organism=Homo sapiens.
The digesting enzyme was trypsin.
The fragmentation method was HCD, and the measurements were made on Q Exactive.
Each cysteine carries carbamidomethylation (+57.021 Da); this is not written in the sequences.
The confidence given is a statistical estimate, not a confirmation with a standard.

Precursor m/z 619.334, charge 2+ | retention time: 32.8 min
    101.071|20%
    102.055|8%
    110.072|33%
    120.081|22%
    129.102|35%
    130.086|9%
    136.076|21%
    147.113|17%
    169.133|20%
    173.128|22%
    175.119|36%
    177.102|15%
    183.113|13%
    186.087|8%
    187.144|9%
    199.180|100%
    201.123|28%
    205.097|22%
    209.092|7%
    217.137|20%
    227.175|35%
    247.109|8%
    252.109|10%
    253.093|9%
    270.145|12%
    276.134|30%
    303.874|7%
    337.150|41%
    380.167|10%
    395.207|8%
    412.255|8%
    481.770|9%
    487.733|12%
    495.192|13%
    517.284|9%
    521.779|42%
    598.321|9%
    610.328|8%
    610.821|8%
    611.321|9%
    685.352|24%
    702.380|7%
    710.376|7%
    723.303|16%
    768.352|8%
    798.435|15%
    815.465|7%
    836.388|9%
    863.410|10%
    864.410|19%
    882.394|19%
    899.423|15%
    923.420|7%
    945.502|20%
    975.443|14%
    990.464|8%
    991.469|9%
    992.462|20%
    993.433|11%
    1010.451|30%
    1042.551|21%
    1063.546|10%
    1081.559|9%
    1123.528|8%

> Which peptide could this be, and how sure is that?
GFAFISFHRR
Est. probability: 99%

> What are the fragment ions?
175.119 y1; 702.380 y5; 815.465 y6; 481.770 y7^2; 517.284 y8^2; 205.097 b2; 276.134 b3; 1063.546 b9; 598.321 y4-17; 685.352 y5-17; 798.435 y6-17; 945.502 y7-17; 177.102 a2; 610.328 precursor-18^2; 610.821 precursor-17^2; 110.072 immonium H; 120.081 immonium F; 611.321 precursor-17^2+i

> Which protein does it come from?
Eukaryotic translation initiation factor 3 subunit G (EIF3G, O75821), residues 281 to 290.

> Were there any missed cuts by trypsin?
missed=1; after R9.

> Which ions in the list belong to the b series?
b2, b3 and b9.

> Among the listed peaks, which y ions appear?
y1, y5, y6, y7 and y8.